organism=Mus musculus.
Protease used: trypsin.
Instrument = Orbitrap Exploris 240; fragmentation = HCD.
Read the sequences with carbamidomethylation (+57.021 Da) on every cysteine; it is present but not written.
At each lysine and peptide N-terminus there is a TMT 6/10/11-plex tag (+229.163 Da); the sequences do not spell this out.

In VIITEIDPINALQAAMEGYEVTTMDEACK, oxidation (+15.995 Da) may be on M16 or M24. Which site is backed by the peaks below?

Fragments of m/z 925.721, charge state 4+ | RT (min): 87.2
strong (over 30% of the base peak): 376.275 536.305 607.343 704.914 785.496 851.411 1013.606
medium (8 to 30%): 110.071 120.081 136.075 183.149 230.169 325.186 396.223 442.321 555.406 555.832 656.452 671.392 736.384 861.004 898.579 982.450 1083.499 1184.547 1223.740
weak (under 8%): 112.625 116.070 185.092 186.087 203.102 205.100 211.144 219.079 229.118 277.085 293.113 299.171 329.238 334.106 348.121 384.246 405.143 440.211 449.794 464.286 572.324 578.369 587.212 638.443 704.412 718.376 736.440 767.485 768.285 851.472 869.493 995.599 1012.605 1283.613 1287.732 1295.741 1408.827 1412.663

The site turns out to be M16: VIITEIDPINALQAAM[+15.9949]EGYEVTTMDEACK. Modification at M16 explains y6 at 982.450, y7 at 1083.499 and y8 at 1184.547; modification at M24 does not.

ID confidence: very strong
Peak identities: y1 (376.275), y2 (536.305), y3 (607.343), y4 (736.384), y5 (851.411), y6 (982.450), y7 (1083.499), y8 (1184.547), y9 (1283.613), y10 (1412.663), b1 (329.238), b2 (442.321), b3 (555.406), b4 (656.452), b5 (785.496), b6 (898.579), b7 (1013.606), b9 (1223.740), b11 (1408.827), y4-H2O (718.376), b4-H2O (638.443), b5-H2O (767.485), b7-H2O (995.599), int PI-CO (183.149), int TT-H2O (185.092), int NA (186.087), int TT (203.102), int PI (211.144), int AM[+15.9949] (219.079), int ID (229.118), int M[+15.9949]E (277.085), int YE (293.113), int INA (299.171), int PIN (325.186), int M[+15.9949]EG (334.106), int AM[+15.9949]E (348.121), int PINA (396.223), int AM[+15.9949]EG (405.143), int DPIN (440.211), imm Y (136.075), intact tag (230.169)
Another precursor seems to contribute: QVDVPTLTGAFGILASHVPTLQVLRPGLVVVHTEDGTTTK (5+), giving b3 (572.324), y3 (578.369), b4 (671.392), y5 (736.440), b6 (869.493)